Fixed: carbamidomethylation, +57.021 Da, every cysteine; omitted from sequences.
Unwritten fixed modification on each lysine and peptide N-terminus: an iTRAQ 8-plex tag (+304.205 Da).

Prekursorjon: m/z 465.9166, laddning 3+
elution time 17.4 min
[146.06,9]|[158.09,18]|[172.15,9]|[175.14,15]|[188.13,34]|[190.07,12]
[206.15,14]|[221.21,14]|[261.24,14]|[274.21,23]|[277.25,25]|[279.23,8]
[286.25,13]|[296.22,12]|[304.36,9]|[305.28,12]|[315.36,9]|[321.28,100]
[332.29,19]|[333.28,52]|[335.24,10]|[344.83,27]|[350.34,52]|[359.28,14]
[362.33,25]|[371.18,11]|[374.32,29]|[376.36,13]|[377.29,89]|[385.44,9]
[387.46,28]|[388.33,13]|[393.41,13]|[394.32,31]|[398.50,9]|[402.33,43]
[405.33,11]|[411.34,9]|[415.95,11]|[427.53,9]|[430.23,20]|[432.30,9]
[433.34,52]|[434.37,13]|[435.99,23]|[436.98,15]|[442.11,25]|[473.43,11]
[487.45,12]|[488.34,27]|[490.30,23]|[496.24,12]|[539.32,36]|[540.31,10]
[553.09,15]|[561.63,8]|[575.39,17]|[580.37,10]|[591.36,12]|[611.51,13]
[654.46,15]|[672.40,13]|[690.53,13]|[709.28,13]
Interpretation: GAGTDDSTLVR [99%]
Molecular formula: C50[13C]7H98N17[15N]O22; Theoretical neutral mass: 1394.7308 Da; Precursor mass error: -2.0 ppm; Explained intensity: 23%; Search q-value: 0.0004; Order not fixed by the main ion series: T8-L9
Assignments:
[146.06,9] <n/a>|[158.09,18] <y1-NH3>|[172.15,9] <n/a>|[175.14,15] <y1>|[188.13,34] <n/a>|[190.07,12] <n/a>
[206.15,14] <n/a>|[221.21,14] <n/a>|[261.24,14] <n/a>|[274.21,23] <y2>|[277.25,25] <n/a>|[279.23,8] <n/a>
[286.25,13] <n/a>|[296.22,12] <n/a>|[304.36,9] <n/a>|[305.28,12] <n/a>|[315.36,9] <n/a>|[321.28,100] <n/a>
[332.29,19] <n/a>|[333.28,52] <n/a>|[335.24,10] <n/a>|[344.83,27] <n/a>|[350.34,52] <n/a>|[359.28,14] <n/a>
[362.33,25] <b1>|[371.18,11] <n/a>|[374.32,29] <n/a>|[376.36,13] <n/a>|[377.29,89] <n/a>|[385.44,9] <n/a>
[387.46,28] <n/a>|[388.33,13] <n/a>|[393.41,13] <n/a>|[394.32,31] <n/a>|[398.50,9] <n/a>|[402.33,43] <b6-H2O++>
[405.33,11] <a2>|[411.34,9] <b6++>|[415.95,11] <n/a>|[427.53,9] <n/a>|[430.23,20] <n/a>|[432.30,9] <n/a>
[433.34,52] <b2>|[434.37,13] <b2 isotope>|[435.99,23] <n/a>|[436.98,15] <n/a>|[442.11,25] <n/a>|[473.43,11] <n/a>
[487.45,12] <n/a>|[488.34,27] <y4>|[490.30,23] <b3>|[496.24,12] <n/a>|[539.32,36] <n/a>|[540.31,10] <n/a>
[553.09,15] <n/a>|[561.63,8] <n/a>|[575.39,17] <y5>|[580.37,10] <n/a>|[591.36,12] <b4>|[611.51,13] <b10++>
[654.46,15] <n/a>|[672.40,13] <n/a>|[690.53,13] <n/a>|[709.28,13] <n/a>

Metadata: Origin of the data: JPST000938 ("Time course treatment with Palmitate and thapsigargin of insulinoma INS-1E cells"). The biological material was derived from Rattus rattus. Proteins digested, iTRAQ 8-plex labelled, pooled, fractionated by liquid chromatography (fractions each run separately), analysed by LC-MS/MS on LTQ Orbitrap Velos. The sample: material: INS-1E insulinoma cells; strain: INS-1E. Digestion: trypsin. Peptides were fragmented with CID and the spectra were recorded on LTQ Orbitrap Velos. Fragment masses are of low resolution, good to about 0.5 m/z.